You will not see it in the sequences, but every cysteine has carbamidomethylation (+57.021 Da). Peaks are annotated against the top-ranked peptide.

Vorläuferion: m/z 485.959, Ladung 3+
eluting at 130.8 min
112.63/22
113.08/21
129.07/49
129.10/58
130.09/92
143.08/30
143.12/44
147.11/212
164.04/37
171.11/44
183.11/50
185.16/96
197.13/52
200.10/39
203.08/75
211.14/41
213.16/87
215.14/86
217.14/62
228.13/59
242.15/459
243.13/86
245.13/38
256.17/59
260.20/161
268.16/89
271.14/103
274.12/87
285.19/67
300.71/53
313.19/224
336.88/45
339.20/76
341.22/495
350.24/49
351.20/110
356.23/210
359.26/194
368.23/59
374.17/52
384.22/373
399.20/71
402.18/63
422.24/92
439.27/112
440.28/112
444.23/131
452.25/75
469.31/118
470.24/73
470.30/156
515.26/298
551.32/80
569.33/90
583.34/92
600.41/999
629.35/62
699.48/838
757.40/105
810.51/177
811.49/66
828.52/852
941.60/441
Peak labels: [(129.07, "b(2)"), (129.10, "y(1)-H2O"), (130.09, "y(1)-NH3"), (143.08, "internal-AA"), (143.12, "internal-GL-CO"), (147.11, "y(1)"), (171.11, "internal-GL"), (185.16, "internal-VL-CO"), (203.08, "internal-AM"), (213.16, "internal-VL"), (215.14, "internal-LE-CO"), (217.14, "internal-ML-CO"), (228.13, "internal-QV"), (242.15, "b(3)"), (243.13, "internal-LE"), (245.13, "internal-ML"), (256.17, "internal-LAA"), (260.20, "y(2)"), (274.12, "internal-AAM"), (285.19, "a(4)"), (300.71, "y(5)(2+)"), (313.19, "b(4)"), (341.22, "internal-VLQ"), (350.24, "y(6)(2+)"), (356.23, "a(5)"), (359.26, "y(3)"), (374.17, "internal-MLE"), (384.22, "b(5)"), (440.28, "internal-VLQV"), (469.31, "y(4)-H2O"), (470.30, "y(4)-NH3"), (515.26, "b(6)"), (600.41, "y(5)"), (699.48, "y(6)"), (757.40, "b(8)"), (810.51, "y(7)-H2O"), (811.49, "y(7)-NH3"), (828.52, "y(7)"), (941.60, "y(8)")]
Candidate: AGLAAMLEVLQVIK
Reliability: 99%
Modified residues: none
Explained intensity: 82%
Cleavages seen: 11 of 13
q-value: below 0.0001

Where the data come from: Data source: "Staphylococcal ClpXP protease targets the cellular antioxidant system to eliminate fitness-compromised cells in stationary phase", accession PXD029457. The sample comes from Staphylococcus aureus. The digestion used trypsin. The measurements were made on Orbitrap Fusion Lumos.